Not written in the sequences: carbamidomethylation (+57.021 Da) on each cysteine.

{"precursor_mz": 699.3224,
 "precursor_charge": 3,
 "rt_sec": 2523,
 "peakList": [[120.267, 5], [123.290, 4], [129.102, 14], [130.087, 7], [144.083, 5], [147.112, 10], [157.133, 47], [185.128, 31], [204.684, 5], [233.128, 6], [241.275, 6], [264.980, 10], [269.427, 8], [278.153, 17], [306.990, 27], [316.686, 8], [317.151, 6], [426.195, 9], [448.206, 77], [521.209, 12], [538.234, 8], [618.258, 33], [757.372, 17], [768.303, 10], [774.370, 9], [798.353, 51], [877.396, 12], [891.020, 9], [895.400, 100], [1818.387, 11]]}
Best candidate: LAEDKAELESDPPYMEMK (0.90)
Formula: C90H142N20O33S2 | Monoisotopic mass: 2094.9490 Da | Mass error: -1.7 ppm | Bond coverage: 7 of 17 | Source protein: Centrosome and spindle pole-associated protein 1 (CSPP1, Q1MSJ5) | Taxon: Homo sapiens | Order not fixed by the main ion series: L1-A2, E3-E7, L8-D11, P13-Y14, M15-E16
Peak labels: 147.112 = y1; 278.153 = y2; 538.234 = y4; 798.353 = y6; 895.400 = y7; 448.206 = y7^2; 185.128 = b2; 757.372 = b7; 129.102 = y1-H2O; 130.087 = y1-NH3; 521.209 = y4-NH3; 877.396 = y7-H2O; 157.133 = a2; 618.258 = int(PPYME)

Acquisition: This one is from Homo sapiens. enzyme=trypsin. For these spectra the fragmentation method was HCD.